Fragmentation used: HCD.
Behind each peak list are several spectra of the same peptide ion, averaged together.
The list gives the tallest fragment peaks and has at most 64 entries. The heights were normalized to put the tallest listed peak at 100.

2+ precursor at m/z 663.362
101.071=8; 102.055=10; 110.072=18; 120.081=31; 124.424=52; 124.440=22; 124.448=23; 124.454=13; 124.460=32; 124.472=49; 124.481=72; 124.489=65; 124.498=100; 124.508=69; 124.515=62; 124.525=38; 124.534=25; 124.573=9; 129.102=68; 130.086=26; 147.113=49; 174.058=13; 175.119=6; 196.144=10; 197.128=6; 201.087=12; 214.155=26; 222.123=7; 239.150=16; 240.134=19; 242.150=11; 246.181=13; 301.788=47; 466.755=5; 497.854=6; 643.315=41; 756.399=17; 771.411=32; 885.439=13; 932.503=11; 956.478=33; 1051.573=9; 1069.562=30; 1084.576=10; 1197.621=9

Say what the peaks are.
[(175.119, "y_1"), (643.315, "y_5"), (756.399, "y_6"), (885.439, "y_7"), (956.478, "y_8"), (1069.562, "y_9"), (1197.621, "y_10"), (239.150, "b_2-H2O"), (240.134, "b_2-NH3"), (101.071, "Q immonium"), (102.055, "E immonium")]

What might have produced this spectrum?
  KQIAELPENQR (0.99)

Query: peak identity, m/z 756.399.
m/z 756.399 is identified as y_6, representing the last 6 residues (LPENQR), charge 1+.